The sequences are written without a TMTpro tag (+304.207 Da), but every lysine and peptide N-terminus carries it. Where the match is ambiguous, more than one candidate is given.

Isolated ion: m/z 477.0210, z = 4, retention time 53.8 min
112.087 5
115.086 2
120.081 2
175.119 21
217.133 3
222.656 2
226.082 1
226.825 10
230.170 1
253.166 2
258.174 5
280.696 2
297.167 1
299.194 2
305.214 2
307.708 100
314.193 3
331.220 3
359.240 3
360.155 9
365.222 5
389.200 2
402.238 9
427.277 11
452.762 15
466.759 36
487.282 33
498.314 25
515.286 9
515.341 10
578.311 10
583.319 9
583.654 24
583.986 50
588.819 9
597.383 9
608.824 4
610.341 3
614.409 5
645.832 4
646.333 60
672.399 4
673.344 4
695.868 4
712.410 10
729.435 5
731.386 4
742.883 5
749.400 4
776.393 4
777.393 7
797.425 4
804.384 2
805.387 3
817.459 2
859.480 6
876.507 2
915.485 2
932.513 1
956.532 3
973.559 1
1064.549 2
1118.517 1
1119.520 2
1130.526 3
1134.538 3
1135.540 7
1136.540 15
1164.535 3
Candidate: VRENEPFDVALRR, probability 99%
Modifications: only the fixed ones | Calculated monoisotopic mass: 1904.0553 Da | Residues whose order the peaks leave open: V1-R2
Peak assignments:
  175.119 y1
  331.220 y2
  222.656 y3²⁺
  515.341 y4
  258.174 y4²⁺
  614.409 y5
  307.708 y5²⁺
  729.435 y6
  365.222 y6²⁺
  876.507 y7
  973.559 y8
  487.282 y8²⁺
  608.824 y10²⁺
  673.344 y11²⁺
  280.696 b2²⁺
  402.238 b4²⁺
  932.513 b5
  466.759 b5²⁺
  515.286 b6²⁺
  588.819 b7²⁺
  646.333 b8²⁺
  695.868 b9²⁺
  731.386 b10²⁺
  314.193 y2-NH3
  427.277 y3-NH3
  498.314 y4-NH3
  597.383 y5-NH3
  299.194 y5-NH3²⁺
  712.410 y6-NH3
  859.480 y7-NH3
  956.532 y8-NH3
  742.883 y12-NH3²⁺
  672.399 b3-NH3
  915.485 b5-NH3
  360.155 int(PFD)
  112.087 imm R-NH3
  120.081 imm F
  305.214 cleaved tag

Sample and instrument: Digested with trypsin. MS instrument: Orbitrap Fusion Lumos.